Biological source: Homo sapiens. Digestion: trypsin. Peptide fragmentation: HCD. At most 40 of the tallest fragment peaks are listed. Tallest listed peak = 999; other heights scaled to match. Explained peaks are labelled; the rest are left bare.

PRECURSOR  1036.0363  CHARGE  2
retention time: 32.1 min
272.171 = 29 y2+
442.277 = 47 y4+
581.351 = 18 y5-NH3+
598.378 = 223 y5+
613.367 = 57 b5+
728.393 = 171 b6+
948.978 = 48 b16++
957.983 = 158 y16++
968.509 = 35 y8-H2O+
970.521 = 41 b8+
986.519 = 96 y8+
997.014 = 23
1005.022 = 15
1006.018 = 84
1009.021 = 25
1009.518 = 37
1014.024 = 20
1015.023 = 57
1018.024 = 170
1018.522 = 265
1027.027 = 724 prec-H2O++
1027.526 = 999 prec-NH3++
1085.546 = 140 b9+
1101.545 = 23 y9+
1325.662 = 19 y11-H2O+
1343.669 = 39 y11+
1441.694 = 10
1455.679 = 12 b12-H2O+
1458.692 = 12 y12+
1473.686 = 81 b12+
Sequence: RLTLEDLEDSWDRGIPR
Assignment confidence: 99%
Lower-ranked matches: -
Modifications: none | Calculated mass: 2070.0494 Da | Precursor error: +4.2 ppm | Share of listed intensity explained: 81% | Precursor neutral mass: 2070.058 Da | Order not fixed by the main ion series: L2-E5, L7-E8, S10-D12, G14-I15